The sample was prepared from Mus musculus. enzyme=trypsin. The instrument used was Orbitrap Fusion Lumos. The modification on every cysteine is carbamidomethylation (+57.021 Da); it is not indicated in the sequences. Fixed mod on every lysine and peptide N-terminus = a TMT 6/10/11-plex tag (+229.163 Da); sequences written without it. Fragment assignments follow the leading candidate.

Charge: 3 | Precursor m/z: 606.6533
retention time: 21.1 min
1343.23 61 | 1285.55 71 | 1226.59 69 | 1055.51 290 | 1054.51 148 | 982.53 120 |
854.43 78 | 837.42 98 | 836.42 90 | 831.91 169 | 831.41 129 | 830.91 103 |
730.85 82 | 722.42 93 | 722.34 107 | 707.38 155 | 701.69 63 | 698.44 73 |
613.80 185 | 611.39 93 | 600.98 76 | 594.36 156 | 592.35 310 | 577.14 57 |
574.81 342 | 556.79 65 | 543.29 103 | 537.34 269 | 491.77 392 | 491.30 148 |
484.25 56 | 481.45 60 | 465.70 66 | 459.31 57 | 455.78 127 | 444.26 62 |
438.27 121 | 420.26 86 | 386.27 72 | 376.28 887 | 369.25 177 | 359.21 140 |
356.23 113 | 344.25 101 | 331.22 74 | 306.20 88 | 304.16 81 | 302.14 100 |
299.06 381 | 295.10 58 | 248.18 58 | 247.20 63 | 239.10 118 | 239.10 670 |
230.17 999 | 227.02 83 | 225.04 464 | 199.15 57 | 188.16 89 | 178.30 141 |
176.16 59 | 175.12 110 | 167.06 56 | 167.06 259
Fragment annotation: 376.28 (y_1); 491.30 (y_2); 592.35 (y_3); 707.38 (y_4); 836.42 (y_5); 386.27 (b_1); 611.39 (b_4); 306.20 (b_4++); 982.53 (b_7); 491.77 (b_7++); 1226.59 (b_9); 613.80 (b_9++); 537.34 (b_3-NH3); 594.36 (b_4-NH3); 722.42 (b_5-NH3); 600.98 (precursor-NH3+++); 230.17 (tag ion)
Interpretation: RPAGQQDEDTDK - very strong
Modified residues: only the fixed ones
Theoretical neutral mass: 1816.9321 Da
Bond coverage: 7 of 11
Protein: V-type proton ATPase subunit a (Tcirg1, Q91W06)
Taxon: Mus musculus